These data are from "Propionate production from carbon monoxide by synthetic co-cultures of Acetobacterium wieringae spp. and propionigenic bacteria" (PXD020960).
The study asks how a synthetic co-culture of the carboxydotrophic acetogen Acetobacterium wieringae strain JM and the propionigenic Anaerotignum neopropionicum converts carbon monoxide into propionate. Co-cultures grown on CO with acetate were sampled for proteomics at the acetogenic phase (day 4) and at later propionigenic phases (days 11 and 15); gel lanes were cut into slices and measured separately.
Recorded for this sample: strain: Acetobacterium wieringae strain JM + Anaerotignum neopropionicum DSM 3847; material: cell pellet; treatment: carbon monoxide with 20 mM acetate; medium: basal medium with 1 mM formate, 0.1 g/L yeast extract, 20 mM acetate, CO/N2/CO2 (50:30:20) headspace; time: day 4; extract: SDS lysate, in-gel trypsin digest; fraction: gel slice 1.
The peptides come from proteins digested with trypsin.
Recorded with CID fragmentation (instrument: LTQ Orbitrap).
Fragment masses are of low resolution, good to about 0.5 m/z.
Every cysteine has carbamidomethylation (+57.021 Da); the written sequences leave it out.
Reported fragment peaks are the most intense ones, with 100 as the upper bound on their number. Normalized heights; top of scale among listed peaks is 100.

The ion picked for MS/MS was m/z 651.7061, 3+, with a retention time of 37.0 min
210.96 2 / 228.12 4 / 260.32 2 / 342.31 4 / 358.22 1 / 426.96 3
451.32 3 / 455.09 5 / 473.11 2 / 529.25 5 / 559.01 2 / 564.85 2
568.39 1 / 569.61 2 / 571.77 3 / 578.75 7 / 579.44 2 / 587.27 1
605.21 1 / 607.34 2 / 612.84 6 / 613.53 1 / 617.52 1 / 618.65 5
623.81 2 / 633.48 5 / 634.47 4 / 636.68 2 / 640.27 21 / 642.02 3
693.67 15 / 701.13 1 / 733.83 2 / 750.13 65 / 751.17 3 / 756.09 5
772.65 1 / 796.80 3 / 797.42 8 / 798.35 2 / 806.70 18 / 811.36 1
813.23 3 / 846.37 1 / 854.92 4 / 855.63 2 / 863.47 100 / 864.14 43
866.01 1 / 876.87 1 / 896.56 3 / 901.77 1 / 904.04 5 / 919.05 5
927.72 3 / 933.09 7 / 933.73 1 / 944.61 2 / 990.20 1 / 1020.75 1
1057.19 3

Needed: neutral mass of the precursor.
In daltons, 1952.096, from (m/z − 1.00728) × 3.

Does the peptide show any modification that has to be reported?
Negative.

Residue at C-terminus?
Lysine, symbol K.

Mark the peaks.
451.32: y8^2, 571.77: y10^2 +LQ, 693.67: y12^2 +NE, 750.13: y13^2 +I, 806.70: y14^2 +I, 863.47: y15^2 +N, 927.72: y16^2 +Q, 228.12: b2 +VQ, 455.09: b4 +NI, 904.04: b16^2, 797.42: y14-18^2

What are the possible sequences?
VQNIINELQGEKIDVIK
Assignment confidence: near certain